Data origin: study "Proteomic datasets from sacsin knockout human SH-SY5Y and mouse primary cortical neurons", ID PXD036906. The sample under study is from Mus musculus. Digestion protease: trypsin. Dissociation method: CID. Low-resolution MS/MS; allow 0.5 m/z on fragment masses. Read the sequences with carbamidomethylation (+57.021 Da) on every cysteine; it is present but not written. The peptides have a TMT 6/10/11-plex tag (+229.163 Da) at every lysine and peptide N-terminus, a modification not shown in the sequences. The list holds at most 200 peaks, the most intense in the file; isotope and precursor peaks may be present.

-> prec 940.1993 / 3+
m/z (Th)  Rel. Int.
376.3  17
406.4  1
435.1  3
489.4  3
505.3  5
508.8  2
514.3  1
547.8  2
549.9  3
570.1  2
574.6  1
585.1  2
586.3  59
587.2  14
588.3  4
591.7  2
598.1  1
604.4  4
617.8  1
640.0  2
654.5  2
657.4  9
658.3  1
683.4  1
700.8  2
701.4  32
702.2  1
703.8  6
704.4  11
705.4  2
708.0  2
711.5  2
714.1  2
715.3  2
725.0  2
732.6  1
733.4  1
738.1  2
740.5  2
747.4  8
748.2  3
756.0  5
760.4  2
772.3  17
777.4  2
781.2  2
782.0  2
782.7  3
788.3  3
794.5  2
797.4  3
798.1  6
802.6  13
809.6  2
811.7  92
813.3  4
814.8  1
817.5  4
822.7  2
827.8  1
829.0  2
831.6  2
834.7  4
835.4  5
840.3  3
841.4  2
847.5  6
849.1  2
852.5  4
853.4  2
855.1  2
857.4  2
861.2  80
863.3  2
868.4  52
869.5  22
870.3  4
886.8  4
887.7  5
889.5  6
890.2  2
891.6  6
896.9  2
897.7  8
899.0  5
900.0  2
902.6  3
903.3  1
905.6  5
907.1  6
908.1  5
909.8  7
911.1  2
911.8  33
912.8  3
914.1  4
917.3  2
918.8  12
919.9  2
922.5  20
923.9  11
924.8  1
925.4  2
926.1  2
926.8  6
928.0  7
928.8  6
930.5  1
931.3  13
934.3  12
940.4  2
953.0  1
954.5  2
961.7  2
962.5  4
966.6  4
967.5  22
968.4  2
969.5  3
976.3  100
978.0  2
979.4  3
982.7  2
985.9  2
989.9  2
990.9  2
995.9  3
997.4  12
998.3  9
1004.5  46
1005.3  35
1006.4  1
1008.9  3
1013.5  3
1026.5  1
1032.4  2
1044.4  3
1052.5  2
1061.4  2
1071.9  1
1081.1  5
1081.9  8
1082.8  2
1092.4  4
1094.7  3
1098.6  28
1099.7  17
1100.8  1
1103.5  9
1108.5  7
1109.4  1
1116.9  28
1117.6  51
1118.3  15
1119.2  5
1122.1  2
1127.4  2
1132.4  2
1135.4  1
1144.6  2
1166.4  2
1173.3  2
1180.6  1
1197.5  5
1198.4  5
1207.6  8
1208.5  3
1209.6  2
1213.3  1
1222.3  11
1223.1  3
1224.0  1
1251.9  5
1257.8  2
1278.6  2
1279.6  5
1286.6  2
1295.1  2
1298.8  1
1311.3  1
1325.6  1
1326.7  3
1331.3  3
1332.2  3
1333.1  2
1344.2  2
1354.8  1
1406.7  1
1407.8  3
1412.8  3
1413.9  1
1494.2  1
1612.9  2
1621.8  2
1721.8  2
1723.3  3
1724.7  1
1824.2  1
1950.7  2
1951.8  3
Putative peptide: SPRPTSAPAIAQSQVTEGPGAPIK (prob. 99%)
Mods: only the fixed ones | Calculated monoisotopic mass: 2817.5754 Da | Mass error: +0.2 ppm | Intensity explained: 54% | Backbone bonds with an ion: 14 of 23 | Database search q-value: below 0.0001 | From protein: Protein 4.1 (Epb41, P48193) | Protein positions: 556-579 | Species: Mus musculus | Observed mass: 2817.576 Da | Order taken from the database: S1-S6, A7-A9, A11-Q12, P19-G20
Interpreted peaks: 376.3 y(1), 489.4 y(2), 586.3 y(3), 587.2 y(3)+i, 657.4 y(4), 658.3 y(4)+i, 747.4 b(13)²⁺, 802.6 b(14)-H2O²⁺ or y(22)³⁺, 811.7 b(14)²⁺ or y(6), 861.2 b(15)²⁺, 868.4 y(7), 869.5 y(7)+i, 911.8 b(16)²⁺, 934.3 precursor-H2O³⁺, 967.5 b(17)-NH3²⁺ or b(17)-H2O²⁺, 976.3 b(17)²⁺, 982.7 y(18)²⁺, 997.4 y(8), 998.3 y(8)+i, 1004.5 b(18)²⁺, 1094.7 b(9), 1098.6 y(9), 1099.7 y(9)+i, 1117.6 b(21)²⁺, 1197.5 y(10), 1207.6 b(10), 1208.5 b(10)+i, 1222.3 b(23)²⁺, 1412.8 y(12), 1413.9 y(12)+i